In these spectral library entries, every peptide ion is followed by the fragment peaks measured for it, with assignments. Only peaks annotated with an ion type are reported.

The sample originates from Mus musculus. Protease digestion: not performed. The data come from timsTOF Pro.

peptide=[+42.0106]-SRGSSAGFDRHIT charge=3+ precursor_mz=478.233
402.205;3.6 = a4
412.201;7.1 = b4-H2O
430.208;3.9 = b4
476.217;6.1 = internal-GFDR
499.221;15.3 = b5-H2O
517.231;47.3 = b5
523.737;8.3 = b10-NH3++
526.300;6.8 = y4
560.275;10.0 = a6
588.265;7.1 = b6
591.769;4.3 = b11-H2O++
617.293;10.4 = a7
641.332;18.2 = y5
645.284;44.4 = b7
648.805;3.5 = b12-NH3++
657.328;3.5 = b12++
788.387;3.6 = y6
828.386;3.9 = y7-NH3
845.416;5.0 = y7
907.376;14.1 = b9
1063.500;97.8 = b10
1172.538;32.6 = a11
1200.545;100.0 = b11
Conf.: 99%

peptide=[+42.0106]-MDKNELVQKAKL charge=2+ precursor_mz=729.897
331.233;2.5 = y3
459.317;4.7 = y4
514.194;2.0 = b4-NH3
531.220;2.3 = b4
585.858;5.7 = y10++
587.387;2.1 = y5
600.304;4.3 = b10++
660.261;6.4 = b5
686.445;4.7 = y6
773.357;1.9 = b6
799.539;2.3 = y7
872.412;2.7 = b7
1000.455;4.6 = b8
1042.619;8.5 = y9
1199.630;1.9 = b10
1285.732;8.3 = y11
1327.673;19.8 = b11
1458.795;100.0 = prec
Conf.: 99%

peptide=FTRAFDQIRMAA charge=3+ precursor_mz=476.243
398.246;3.2 = internal-QIR
401.228;3.1 = internal-IRM
405.220;11.8 = b3
431.207;8.8 = y4-NH3
448.234;56.2 = y4
459.223;3.1 = b4-NH3
490.247;11.6 = b8++
561.313;52.1 = y5
595.331;20.4 = a5
623.322;24.9 = b5
672.343;61.3 = y6-NH3
689.373;39.1 = y6
738.352;64.7 = b6
787.362;4.1 = y7-NH3
804.400;18.2 = y7
848.400;6.7 = b7-H2O
866.405;26.7 = b7
951.467;3.8 = y8
1022.499;5.5 = y9
1107.590;16.7 = a9
1118.578;17.7 = b9-NH3
1135.591;87.2 = b9
1161.556;15.8 = y10-NH3
1178.577;18.9 = y10
1238.638;38.1 = a10
1262.623;47.8 = y11-NH3
1266.634;35.0 = b10
1279.650;100.0 = y11
1309.671;46.3 = a11
1337.653;43.4 = b11
Conf.: 99%

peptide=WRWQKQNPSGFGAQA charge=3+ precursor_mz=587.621
262.119;1.4 = internal-GFG
326.158;4.1 = b2-NH3
343.183;3.2 = b2
511.253;2.6 = b3-H2O
634.812;8.8 = b10++
640.287;2.1 = b4-NH3
657.332;14.9 = b4
708.349;10.1 = b11++
1027.522;7.0 = b7
1124.574;1.6 = b8
1211.595;3.5 = b9
1454.674;3.9 = b12-H2O
1455.677;7.6 = b12-NH3
1472.706;100.0 = b12
1526.716;13.2 = b13-NH3
1543.743;59.2 = b13
1671.770;18.1 = b14
Conf.: 99%